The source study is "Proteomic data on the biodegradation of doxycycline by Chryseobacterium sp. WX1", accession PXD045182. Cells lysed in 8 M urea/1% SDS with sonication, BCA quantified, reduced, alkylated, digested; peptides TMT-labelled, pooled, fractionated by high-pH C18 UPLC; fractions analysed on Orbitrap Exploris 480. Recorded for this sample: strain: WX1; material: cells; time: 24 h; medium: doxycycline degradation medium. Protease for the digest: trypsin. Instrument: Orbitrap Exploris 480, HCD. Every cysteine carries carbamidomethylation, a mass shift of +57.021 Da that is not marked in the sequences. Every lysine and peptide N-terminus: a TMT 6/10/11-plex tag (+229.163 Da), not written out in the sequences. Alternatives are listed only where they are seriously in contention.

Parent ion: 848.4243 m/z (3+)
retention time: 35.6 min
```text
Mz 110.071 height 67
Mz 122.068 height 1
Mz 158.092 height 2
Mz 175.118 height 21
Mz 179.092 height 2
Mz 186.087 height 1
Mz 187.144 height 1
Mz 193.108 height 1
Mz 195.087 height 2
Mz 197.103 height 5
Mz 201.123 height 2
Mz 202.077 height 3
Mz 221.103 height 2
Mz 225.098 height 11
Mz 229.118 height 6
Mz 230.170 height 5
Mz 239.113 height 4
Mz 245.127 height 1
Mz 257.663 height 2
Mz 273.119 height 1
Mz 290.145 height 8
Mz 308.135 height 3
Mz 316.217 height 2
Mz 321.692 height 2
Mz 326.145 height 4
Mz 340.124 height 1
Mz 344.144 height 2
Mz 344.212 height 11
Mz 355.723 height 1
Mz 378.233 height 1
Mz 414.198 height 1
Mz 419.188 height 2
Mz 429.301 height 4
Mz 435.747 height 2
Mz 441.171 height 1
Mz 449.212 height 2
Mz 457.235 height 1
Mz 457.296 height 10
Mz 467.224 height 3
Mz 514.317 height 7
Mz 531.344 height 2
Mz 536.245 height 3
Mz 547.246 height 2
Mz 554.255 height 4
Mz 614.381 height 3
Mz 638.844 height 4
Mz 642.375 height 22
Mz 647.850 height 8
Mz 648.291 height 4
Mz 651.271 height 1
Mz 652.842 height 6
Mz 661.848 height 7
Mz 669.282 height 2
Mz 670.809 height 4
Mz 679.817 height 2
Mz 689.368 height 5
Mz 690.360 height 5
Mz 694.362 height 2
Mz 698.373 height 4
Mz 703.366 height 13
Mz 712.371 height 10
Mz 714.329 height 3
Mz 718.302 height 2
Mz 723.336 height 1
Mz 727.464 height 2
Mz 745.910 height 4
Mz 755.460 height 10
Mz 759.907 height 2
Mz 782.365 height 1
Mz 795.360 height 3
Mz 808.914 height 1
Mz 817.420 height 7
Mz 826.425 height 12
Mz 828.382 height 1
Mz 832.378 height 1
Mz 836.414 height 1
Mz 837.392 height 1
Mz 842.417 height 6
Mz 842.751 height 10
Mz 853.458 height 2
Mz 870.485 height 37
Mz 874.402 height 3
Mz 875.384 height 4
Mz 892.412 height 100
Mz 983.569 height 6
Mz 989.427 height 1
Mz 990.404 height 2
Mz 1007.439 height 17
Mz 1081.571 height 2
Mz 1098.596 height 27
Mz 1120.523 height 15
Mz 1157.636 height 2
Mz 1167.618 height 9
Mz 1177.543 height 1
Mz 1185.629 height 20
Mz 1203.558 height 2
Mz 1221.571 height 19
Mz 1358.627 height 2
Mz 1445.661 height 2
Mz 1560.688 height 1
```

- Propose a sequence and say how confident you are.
  NIGQIDIDSHTIDPFTQEDR
Reliability: 0.99

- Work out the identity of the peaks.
  175.118: y1 | 290.145: y2 | 419.188: y3 | 547.246: y4 | 648.291: y5 | 795.360: y6 | 892.412: y7 | 1007.439: y8 | 1120.523: y9 | 1221.571: y10 | 1358.627: y11 | 679.817: y11++ | 1445.661: y12 | 723.336: y12++ | 1560.688: y13 | 837.392: y14++ | 344.212: b1 | 457.296: b2 | 514.317: b3 | 642.375: b4 | 755.460: b5 | 870.485: b6 | 983.569: b7 | 1098.596: b8 | 1185.629: b9 | 661.848: b10++ | 712.371: b11++ | 826.425: b13++ | 158.092: y1-NH3 | 273.119: y2-NH3 | 874.402: y7-H2O | 875.384: y7-NH3 | 989.427: y8-H2O | 990.404: y8-NH3 | 1203.558: y10-H2O | 670.809: y11-H2O++ | 714.329: y12-H2O++ | 828.382: y14-H2O++ | 853.458: b6-NH3 | 1081.571: b8-NH3 | 1167.618: b9-H2O | 652.842: b10-H2O++ | 703.366: b11-H2O++ | 759.907: b12-H2O++ | 817.420: b13-H2O++ | 316.217: a1 | 429.301: a2 | 614.381: a4 | 727.464: a5 | 1157.636: a9 | 842.417: parent-H2O+++ | 842.751: parent-NH3+++ | 186.087: int(GQ) | 197.103: int(SH-CO) | 201.123: int(ID-CO) | 221.103: int(HT-H2O) | 225.098: int(SH) | 229.118: int(ID) | 239.113: int(HT) | 245.127: int(PF) | 308.135: int(SHT-H2O) | 326.145: int(SHT) | 340.124: int(DSH) | 344.144: int(DID) | 414.198: int(GQID) | 441.171: int(DSHT) | 467.224: int(HTID) | 718.302: int(PFTQED) | 110.071: immonium H | 230.170: intact tag